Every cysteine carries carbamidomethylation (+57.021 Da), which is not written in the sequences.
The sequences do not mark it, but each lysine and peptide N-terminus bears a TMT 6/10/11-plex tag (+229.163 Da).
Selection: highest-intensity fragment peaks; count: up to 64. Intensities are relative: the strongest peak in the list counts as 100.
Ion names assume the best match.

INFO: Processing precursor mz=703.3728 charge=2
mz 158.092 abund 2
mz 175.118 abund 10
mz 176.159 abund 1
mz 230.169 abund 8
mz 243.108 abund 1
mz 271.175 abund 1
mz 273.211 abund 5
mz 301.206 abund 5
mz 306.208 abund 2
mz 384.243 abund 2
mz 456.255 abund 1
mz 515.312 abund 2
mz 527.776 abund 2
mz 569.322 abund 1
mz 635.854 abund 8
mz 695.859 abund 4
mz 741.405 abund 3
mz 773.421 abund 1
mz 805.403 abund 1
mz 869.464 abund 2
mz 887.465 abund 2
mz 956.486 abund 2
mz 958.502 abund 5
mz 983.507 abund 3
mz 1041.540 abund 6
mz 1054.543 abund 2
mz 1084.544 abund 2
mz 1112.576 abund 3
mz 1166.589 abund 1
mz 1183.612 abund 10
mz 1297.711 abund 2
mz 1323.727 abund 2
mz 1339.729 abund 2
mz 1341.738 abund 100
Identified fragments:
175.118 → y1 +R
773.421 → y7
887.465 → y8 +N
958.502 → y9 +A
301.206 → b1 +A
805.403 → b6
158.092 → y1-NH3
271.175 → y2-NH3
456.255 → y4-NH3
1041.540 → y10-CH4SO
384.243 → b2-CH4SO
569.322 → b4-CH4SO
741.405 → b6-CH4SO
869.464 → b7-CH4SO
983.507 → b8-CH4SO
1054.543 → b9-CH4SO
273.211 → a1
230.169 → tag ion
First choice: AM[Oxidation]ANTAQNALR
Match probability: 0.99
Close rivals: none
Modifications: oxidation on M2 | Molecular formula: C54[13C]4H101N18[15N]O19S | Precursor error: -2.6 ppm | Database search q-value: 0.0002 | Measured neutral mass: 1404.731 Da

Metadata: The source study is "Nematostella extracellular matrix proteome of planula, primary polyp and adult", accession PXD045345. The sample under study is from Nematostella vectensis. Digestion protease: trypsin. The mass spectrometer was Q Exactive.